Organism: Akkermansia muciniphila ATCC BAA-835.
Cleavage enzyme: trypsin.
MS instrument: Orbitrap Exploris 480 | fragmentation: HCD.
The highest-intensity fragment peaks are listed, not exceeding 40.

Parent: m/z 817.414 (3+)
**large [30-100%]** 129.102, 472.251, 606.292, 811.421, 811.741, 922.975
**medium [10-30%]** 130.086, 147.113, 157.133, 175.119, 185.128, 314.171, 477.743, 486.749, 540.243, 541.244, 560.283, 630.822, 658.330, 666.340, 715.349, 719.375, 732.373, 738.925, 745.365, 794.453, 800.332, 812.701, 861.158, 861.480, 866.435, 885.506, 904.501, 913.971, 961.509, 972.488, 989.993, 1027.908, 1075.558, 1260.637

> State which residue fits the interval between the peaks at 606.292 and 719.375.
The spacing comes out at 113.083. That corresponds to leucine or isoleucine (L/I), residue mass 113.084.

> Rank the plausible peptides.
RISDWGKEFAGQNGGKLPSSGMK
Confidence in the match: very high
Alternative assignments: none

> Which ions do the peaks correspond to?
* 129.10 = y1-H2O
* 130.09 = y1-NH3
* 147.11 = y1
* 472.25 = b4
* 477.74 = b8-H2O²⁺
* 486.75 = b8²⁺
* 560.28 = b9²⁺
* 606.29 = y6
* 630.82 = y13²⁺
* 658.33 = b5
* 666.34 = y14²⁺
* 715.35 = b6
* 719.38 = y7
* 745.37 = b13²⁺
* 811.74 = parent-NH3³⁺
* 866.44 = b16²⁺
* 913.97 = b17-H2O²⁺
* 922.98 = b17²⁺
* 961.51 = y10
* 972.49 = b8
* 989.99 = y19²⁺
* 1075.56 = y11
* 1260.64 = y13

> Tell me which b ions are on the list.
b4, b5, b6, b8, b9, b13, b16 and b17.

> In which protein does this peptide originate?
Prepilin-type N-terminal cleavage/methylation domain-containing protein (Amuc_0563, B2UPC3), residues 54 to 76.

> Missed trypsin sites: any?
3 missed: after R1, K7 and K16.